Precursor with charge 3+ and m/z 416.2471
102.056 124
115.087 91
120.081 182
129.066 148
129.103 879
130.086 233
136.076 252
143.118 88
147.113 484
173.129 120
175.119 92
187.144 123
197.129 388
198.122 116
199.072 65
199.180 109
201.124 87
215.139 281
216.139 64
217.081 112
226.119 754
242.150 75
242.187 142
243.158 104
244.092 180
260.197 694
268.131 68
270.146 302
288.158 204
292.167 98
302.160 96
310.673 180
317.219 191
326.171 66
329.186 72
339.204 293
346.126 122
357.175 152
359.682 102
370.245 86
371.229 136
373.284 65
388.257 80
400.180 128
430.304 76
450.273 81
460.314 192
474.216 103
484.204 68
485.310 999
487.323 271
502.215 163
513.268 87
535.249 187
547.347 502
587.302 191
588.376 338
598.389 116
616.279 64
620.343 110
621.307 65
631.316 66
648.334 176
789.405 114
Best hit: IKSEEISSIIK, confident
Chemical formula: C55H99N13O19; Theoretical neutral mass: 1245.7180 Da; Intensity explained: 34%; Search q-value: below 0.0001; Source protein: ATP synthase subunit alpha (atpA, A0AAI8MN17); Residues: 5-15
Peak identities:
147.113: y(1)
260.197: y(2)
373.284: y(3)
187.144: y(3)(2+)
460.314: y(4)
547.347: y(5)
242.187: b(2)
587.302: b(5)
129.103: y(1)-18
130.086: y(1)-17
270.146: ISS-18 internal
288.158: ISS internal
346.126: SEE internal
102.056: imm(E)
Another precursor seems to contribute: YKNEIIPQLK, 3+, precursor 415.91. Ions: b(2) 292.167, y(3) 388.257, y(4) 485.310, b(4) 535.249, y(5) 598.389, b(5) 648.334

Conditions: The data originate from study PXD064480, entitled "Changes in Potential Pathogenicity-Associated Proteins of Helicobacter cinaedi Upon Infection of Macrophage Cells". The sample was prepared from Helicobacter cinaedi CCUG 18818 = ATCC BAA-847. The sample: strain: ATCC BAA-847. Protease: trypsin. The experiment used Q Exactive HF as its mass spectrometer.